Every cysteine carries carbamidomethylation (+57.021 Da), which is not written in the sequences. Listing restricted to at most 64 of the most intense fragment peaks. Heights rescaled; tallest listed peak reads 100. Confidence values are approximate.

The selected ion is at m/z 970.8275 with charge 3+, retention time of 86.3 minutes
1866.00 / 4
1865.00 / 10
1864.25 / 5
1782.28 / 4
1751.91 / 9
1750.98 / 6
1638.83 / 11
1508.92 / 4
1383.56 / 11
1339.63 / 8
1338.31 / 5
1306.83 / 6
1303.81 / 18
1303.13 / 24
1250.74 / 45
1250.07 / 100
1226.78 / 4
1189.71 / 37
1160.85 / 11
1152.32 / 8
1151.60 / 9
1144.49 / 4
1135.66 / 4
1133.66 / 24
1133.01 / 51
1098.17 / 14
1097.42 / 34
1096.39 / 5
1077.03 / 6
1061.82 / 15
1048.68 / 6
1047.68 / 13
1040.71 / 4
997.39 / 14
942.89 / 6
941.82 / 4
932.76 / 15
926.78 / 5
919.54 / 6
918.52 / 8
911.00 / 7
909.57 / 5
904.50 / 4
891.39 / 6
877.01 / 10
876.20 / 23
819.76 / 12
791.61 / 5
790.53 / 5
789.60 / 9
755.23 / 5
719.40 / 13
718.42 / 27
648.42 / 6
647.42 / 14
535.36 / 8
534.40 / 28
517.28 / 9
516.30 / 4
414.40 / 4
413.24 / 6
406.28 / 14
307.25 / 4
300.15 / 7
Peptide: DLALPVGNELEEDLEILEEAALQVCK (99%)
Mods: only the fixed ones
Molecular formula: C126H208N30O46S
Theoretical neutral mass: 2909.4580 Da
Precursor mass error: +0.9 ppm
Explained intensity: 65%
Bond coverage: 14 of 25
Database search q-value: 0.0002
Protein: E3 ubiquitin-protein ligase MYCBP2 (Mycbp2, Q7TPH6)
Location: 2174-2199
Protein's organism: Mus musculus
Observed mass: 2909.461 Da
Stretches of unproven order: D1-A3, P5-E9, L10-L14, C25-K26
Peak assignments: y2 (307.25), y3 (406.28), y4 (534.40), y5 (647.42), y6 (718.42), y7 (789.60), y8 (918.52), y9 (1047.68), y10 (1160.85), y22^2 (1250.07), b3 (300.15), b4 (413.24), b9 (909.57), b14 (1508.92), b14^2 (755.23), b15^2 (819.76), b16 (1750.98), b16^2 (876.20), b17^2 (932.76), b18^2 (997.39), b19^2 (1061.82), b20^2 (1097.42), b21^2 (1133.01), b24^2 (1303.13), y4-H2O (516.30), y4-NH3 (517.28), b11-H2O (1133.66), b11 or y20^2 (1151.60), y4 iso1 (535.36), y6 iso1 (719.40), y7 iso1 (790.53), y8 iso1 (919.54), y9 iso1 (1048.68)

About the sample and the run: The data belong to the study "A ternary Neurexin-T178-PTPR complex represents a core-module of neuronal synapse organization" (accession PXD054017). Species in the dataset: Mus musculus and Rattus norvegicus. Recorded for this sample: material: brain membrane fraction; treatment: affinity purification with anti-GBRG2; method: Orbitrap Elite, CID top10. Digest: trypsin. MS2 resolution: low (0.5 m/z tolerance).